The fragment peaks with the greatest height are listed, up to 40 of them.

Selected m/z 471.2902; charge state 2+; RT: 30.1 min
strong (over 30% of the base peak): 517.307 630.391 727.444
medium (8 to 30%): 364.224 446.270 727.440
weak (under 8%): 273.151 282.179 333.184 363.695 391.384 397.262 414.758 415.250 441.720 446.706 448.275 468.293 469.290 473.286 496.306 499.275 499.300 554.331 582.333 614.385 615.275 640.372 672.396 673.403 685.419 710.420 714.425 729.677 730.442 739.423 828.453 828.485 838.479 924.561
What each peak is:
m/z 282.179: int(PIA)
m/z 333.184: y3
m/z 364.224: y7++
m/z 446.270: y4
m/z 496.306: b5
m/z 499.300: y5-H2O
m/z 517.307: y5
m/z 630.391: y6
m/z 710.420: y7-NH3
m/z 727.444: y7
m/z 828.485: y8
Top hit: ITPIALTGR
Chance of being right: 99%
Modifications: none; Calculated monoisotopic mass: 940.5706 Da; Share of listed intensity explained: 80%; Bonds covered: 6 of 8; Protein match: Zn-dependent hydrolase, glyoxalase II family (CCNA_00483, A0A0H3C6Y7); Location: 137-145; Protein's organism: Caulobacter vibrioides

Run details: Biological source: Caulobacter vibrioides NA1000. Cleavage enzyme: trypsin. The instrument was timsTOF Pro.